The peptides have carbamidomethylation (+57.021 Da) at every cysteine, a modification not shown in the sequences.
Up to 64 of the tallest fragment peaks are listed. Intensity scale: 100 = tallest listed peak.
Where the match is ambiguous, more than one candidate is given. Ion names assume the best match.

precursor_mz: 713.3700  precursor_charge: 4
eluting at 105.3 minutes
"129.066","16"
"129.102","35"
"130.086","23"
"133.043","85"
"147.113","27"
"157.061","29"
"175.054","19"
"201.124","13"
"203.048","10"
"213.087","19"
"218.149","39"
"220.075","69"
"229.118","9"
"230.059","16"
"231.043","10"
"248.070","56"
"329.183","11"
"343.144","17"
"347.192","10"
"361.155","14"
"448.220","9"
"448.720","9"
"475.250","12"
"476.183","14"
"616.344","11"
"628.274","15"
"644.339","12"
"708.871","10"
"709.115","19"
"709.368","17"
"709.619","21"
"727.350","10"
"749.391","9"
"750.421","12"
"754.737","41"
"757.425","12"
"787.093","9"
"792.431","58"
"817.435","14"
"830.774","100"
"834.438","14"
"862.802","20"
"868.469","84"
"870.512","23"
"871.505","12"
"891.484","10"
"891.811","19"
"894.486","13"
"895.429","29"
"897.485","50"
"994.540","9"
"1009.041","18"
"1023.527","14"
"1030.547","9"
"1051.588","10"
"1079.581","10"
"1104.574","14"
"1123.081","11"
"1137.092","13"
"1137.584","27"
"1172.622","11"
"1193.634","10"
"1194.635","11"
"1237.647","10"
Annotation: {"129.10": "y1-H2O", "130.09": "y1-NH3", "133.04": "a1", "147.11": "y1", "201.12": "y2-NH3", "218.15": "y2", "220.08": "a2", "229.12": "int. LD", "230.06": "b2-H2O", "248.07": "b2", "329.18": "y3-H2O", "343.14": "b3-H2O", "347.19": "y3", "361.16": "b3", "475.25": "y4", "476.18": "b4", "708.87": "prec-H2O++++", "709.12": "prec-NH3++++", "709.37": "prec-NH3++++ isotope", "709.62": "prec-NH3++++ 2nd isotope", "754.74": "y19+++", "792.43": "y20+++", "817.44": "y7", "830.77": "y21+++", "868.47": "y22+++", "897.49": "y23+++", "1079.58": "y18-NH3++", "1104.57": "y9"}
Rank 1: CSLDISQVVRFGRLDTWQTLQEAK (90%)
Elemental formula: C124H200N36O39S
Monoisotopic mass: 2849.4494 Da
Precursor mass error: +0.5 ppm
Explained intensity: 64%
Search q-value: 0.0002
From protein: Extended synaptotagmin-2-A isoform X1 (LOC113492714, A0A7E5VCV0)
Residues: 390-413
Protein's organism: Trichoplusia ni
Precursor neutral mass: 2849.451 Da

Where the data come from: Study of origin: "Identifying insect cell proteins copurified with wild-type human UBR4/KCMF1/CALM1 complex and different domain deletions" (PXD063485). The sample derives from Trichoplusia ni. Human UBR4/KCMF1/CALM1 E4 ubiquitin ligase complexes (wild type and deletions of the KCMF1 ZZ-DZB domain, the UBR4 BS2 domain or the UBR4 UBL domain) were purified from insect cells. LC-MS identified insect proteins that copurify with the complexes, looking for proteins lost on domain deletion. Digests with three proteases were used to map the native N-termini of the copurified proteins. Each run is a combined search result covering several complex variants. The sample: strain: High Five cells; material: purified recombinant human UBR4/KCMF1/CALM1 complex with copurified insect proteins; extract: HisTrap affinity and size-exclusion purification. The digest was prepared with trypsin. Measured on Orbitrap Exploris 480 (HCD).